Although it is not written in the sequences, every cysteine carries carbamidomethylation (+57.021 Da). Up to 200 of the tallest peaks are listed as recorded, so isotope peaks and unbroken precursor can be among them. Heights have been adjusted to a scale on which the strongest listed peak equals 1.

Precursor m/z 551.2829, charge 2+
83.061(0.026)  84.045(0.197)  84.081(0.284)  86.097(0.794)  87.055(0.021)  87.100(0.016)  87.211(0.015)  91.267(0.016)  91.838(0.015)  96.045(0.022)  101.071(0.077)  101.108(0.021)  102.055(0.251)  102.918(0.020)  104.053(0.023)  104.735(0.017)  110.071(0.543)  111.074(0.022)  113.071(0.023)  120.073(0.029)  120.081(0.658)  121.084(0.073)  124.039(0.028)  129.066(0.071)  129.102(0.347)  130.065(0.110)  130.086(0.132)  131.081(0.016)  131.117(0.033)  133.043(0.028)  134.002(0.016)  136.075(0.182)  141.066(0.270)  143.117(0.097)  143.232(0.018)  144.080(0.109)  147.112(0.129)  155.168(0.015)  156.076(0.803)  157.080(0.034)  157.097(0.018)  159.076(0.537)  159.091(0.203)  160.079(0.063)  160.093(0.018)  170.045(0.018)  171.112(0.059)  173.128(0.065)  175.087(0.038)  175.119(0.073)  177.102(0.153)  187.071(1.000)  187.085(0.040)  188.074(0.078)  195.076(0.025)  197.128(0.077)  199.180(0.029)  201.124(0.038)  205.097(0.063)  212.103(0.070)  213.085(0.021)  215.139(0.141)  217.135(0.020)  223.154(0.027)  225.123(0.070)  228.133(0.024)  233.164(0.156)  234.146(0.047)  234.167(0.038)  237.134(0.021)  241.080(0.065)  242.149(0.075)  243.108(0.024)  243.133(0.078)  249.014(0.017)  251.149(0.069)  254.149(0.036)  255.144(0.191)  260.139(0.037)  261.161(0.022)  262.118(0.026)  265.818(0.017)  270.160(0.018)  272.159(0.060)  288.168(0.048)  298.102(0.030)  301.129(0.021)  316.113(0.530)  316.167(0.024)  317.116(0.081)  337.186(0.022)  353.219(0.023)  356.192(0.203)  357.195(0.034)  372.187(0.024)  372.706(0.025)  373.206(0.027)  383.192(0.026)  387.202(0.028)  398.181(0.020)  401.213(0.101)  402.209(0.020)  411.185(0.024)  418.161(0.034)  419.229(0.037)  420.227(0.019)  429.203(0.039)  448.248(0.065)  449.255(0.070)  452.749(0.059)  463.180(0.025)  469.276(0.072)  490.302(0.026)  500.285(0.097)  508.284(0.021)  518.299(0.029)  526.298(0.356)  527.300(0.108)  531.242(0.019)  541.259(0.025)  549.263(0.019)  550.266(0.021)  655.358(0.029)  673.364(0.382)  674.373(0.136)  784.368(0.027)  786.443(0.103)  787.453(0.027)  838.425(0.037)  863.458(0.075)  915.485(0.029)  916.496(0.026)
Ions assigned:
- imm E-H2O, 84.045
- imm L/I, 86.097
- imm L/I 13C, 87.100
- imm E, 102.055
- imm H, 110.071
- imm H 13C, 111.074
- imm F, 120.081
- imm F 13C, 121.084
- internal GL-CO, 143.117
- y1, 156.076
- y1 13C, 157.080
- a2, 159.076
- a2 13C, 160.079
- internal GL, 171.112
- internal TV-CO, 173.128
- internal FG-CO, 177.102
- b2, 187.071
- b2 13C, 188.074
- internal LT-H2O, 197.128
- internal TV, 201.124
- internal FG, 205.097
- internal LT, 215.139
- internal EL-H2O, 225.123
- internal LF-CO, 233.164
- internal LF-CO 13C, 234.167
- y2-H2O, 237.134
- internal EL, 243.133
- internal GLT-H2O, 254.149
- y2, 255.144
- internal LF, 261.161
- internal GLT, 272.159
- b3-H2O, 298.102
- b3, 316.113
- b3 13C, 317.116
- y6²⁺, 337.186
- y3, 356.192
- y3 13C, 357.195
- b4-H2O, 411.185
- internal FGLT, 419.229
- y4, 469.276
- y5-H2O, 508.284
- y5, 526.298
- y5 13C, 527.300
- y6-H2O, 655.358
- y6, 673.364
- y6 13C, 674.373
- y7, 786.443
- y7 13C, 787.453
- y8, 915.485
- y8 13C, 916.496
Proposed sequence: GEELFGLTVH
ID confidence: confident, 99%
Error: +0.9 ppm | Cleavages seen: 8 of 9 | Protein match: Histone-lysine N-methyltransferase 2D (KMT2D, O14686) | Organism: Homo sapiens

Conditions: The sample comes from Homo sapiens. Sample conditions: strain: K562; treatment: none (nuclear proteome); extract: nuclear extract, FASP digest; method: label-free, SAX fractionation; fraction: SAX pH 4. How were the ions fragmented? By HCD.